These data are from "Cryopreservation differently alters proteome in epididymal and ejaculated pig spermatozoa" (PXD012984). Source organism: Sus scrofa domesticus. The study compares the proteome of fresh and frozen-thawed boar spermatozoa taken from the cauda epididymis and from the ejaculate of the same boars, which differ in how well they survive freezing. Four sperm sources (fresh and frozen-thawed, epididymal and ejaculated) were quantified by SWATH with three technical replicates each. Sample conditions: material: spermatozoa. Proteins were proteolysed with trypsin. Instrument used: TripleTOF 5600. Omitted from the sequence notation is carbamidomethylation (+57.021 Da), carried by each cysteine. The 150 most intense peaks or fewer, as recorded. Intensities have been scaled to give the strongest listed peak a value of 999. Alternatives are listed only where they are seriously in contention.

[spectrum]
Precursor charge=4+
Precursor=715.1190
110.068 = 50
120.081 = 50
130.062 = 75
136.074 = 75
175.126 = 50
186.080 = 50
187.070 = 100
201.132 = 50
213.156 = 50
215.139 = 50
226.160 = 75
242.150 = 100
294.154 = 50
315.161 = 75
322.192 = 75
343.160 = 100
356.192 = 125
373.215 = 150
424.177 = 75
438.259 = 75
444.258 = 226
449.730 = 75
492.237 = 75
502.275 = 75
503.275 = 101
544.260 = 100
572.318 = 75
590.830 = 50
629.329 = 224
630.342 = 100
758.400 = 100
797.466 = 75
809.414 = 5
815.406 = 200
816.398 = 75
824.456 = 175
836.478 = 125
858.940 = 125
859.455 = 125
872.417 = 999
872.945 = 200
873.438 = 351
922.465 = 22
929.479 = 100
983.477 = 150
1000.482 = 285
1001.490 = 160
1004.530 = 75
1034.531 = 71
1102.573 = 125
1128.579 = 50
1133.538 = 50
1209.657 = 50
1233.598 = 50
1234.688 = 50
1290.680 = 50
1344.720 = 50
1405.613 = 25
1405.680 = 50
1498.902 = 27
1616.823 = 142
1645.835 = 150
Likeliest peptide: AGIPKEEVKEVYMGNVLQGGEGQAPTR
How sure: 90%
Elemental formula: C123H201N35O41S | Species: Sus scrofa | Stretches of unproven order: A1-I3, P4-V8, K9-V11, Y12-N15, G20-E21, P25-R27
What each peak is:
- 136.074: imm. Y
- 187.070: int. GE
- 242.150: b3
- 356.192: y3-NH3
- 373.215: y3
- 444.258: y4
- 492.237: y10-NH3 2+
- 572.318: y5
- 590.830: b11 2+
- 629.329: y6
- 815.406: y8
- 824.456: b8
- 872.417: y9
- 872.945: b16 2+
- 929.479: b17 2+
- 1000.482: y10
- 1001.490: y10 isotope
- 1645.835: b15